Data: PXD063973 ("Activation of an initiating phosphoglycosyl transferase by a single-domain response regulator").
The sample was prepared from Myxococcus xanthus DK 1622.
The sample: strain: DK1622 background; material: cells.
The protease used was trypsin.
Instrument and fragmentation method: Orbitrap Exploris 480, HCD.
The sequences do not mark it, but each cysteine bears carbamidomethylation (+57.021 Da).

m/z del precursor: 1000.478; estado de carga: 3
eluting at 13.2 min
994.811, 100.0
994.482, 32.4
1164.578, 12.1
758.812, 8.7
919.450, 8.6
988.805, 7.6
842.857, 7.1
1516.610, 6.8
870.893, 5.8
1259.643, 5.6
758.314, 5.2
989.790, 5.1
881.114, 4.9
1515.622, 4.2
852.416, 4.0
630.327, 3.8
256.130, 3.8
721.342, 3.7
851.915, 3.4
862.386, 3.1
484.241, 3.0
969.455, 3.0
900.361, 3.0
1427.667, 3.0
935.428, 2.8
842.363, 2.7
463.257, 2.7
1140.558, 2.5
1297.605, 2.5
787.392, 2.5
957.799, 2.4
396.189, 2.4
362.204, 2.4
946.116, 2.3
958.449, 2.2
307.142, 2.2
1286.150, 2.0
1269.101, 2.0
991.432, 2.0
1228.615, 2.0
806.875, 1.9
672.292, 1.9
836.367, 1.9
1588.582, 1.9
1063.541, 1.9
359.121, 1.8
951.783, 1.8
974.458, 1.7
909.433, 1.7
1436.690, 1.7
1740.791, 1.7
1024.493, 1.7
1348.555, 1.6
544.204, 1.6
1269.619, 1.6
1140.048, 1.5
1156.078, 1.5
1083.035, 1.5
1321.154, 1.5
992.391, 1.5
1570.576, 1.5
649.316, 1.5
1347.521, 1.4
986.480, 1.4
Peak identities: 994.811 -> parent-NH3^3 | 994.482 -> parent-H2O^3 | 1164.578 -> y(21)^2 | 919.450 -> y(25)^3 | 870.893 -> b(16)^2 | 1259.643 -> y(11) | 881.114 -> y(24)^3 | 852.416 -> y(15)^2+i | 630.327 -> y(11)^2 | 721.342 -> y(6) | 851.915 -> y(15)^2 | 862.386 -> b(16)-NH3^2 | 969.455 -> b(9) | 1427.667 -> y(26)-NH3^2 | 935.428 -> y(8) | 463.257 -> y(4) | 1140.558 -> b(21)^2+i | 1297.605 -> b(12) | 787.392 -> y(14)^2 | 957.799 -> y(26)^3 | 362.204 -> y(3) | 1269.101 -> b(23)^2 | 1228.615 -> y(22)^2 | 672.292 -> b(6) | 836.367 -> y(7) | 1063.541 -> y(9) | 359.121 -> b(3) | 909.433 -> y(16)^2 | 1740.791 -> b(16) | 1024.493 -> b(19)-NH3^2 | 544.204 -> b(5) | 1269.619 -> a(12) | 1140.048 -> b(21)^2 | 1156.078 -> y(21)-NH3^2 | 1321.154 -> y(24)^2 | 649.316 -> b(12)^2
Top hit: QDDANKPSLRGDEGQEPVKVDEETSQK
Probability: 99%
Runners-up: n/a
Modified residues: none | Theoretical neutral mass: 2998.4116 Da | Matched intensity: 73% | Cleavages seen: 16 of 26 | Stretches of unproven order: A4-N5, P7-L9, R10-G11, G14-E16, P17-V18, S25-K27